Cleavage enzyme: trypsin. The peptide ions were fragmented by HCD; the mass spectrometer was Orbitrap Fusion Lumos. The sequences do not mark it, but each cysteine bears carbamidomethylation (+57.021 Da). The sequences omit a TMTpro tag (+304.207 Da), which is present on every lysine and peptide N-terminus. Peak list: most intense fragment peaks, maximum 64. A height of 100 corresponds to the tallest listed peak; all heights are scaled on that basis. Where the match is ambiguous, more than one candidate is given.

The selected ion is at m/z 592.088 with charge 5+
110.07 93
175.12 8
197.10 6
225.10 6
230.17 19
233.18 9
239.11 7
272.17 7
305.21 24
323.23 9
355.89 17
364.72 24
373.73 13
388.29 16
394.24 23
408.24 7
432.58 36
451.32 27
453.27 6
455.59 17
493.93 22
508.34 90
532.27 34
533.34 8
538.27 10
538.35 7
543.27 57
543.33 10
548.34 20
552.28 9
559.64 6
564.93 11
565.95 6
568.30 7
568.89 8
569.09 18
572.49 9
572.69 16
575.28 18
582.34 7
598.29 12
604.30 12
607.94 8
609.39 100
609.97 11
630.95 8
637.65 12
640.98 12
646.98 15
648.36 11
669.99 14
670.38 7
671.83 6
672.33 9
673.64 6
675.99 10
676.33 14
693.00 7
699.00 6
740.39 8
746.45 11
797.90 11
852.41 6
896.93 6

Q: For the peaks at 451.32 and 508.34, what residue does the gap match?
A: The interval measures 57.02 and matches glycine (G), residue mass 57.02.

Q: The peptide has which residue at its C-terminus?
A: The residue is lysine (K).

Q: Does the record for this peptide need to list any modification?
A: Yes: phosphorylation on S7.

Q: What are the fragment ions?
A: y3 609.39, imm H 110.07, y2 508.34, b6^3+ 432.58, y1 451.32, y4-H2O^2+ 364.72, cleaved tag 305.21, b5^3+ 394.24, internal-KD 548.34, b4^3+ 355.89, precursor-H3PO4^5+ iso1 572.69, y4^2+ 373.73, b9^3+ 564.93, b9-H3PO4^2+ 797.90, b6^2+ 648.36, y4 746.45, precursor-H3PO4^5+ 572.49, b10^3+ 607.94, b4^2+ 533.34, b8-H3PO4^2+ 740.39, internal-HT 239.11, y5-H2O^2+ 408.24, b5-NH3^2+ 582.34, internal-SH-CO 197.10, internal-SH 225.10

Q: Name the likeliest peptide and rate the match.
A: GRKDDDS[Phospho]DDESQSSHTGK, near certain

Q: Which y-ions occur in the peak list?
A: y1, y2, y3 and y4.

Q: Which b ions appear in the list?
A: b4, b5, b6, b9 and b10.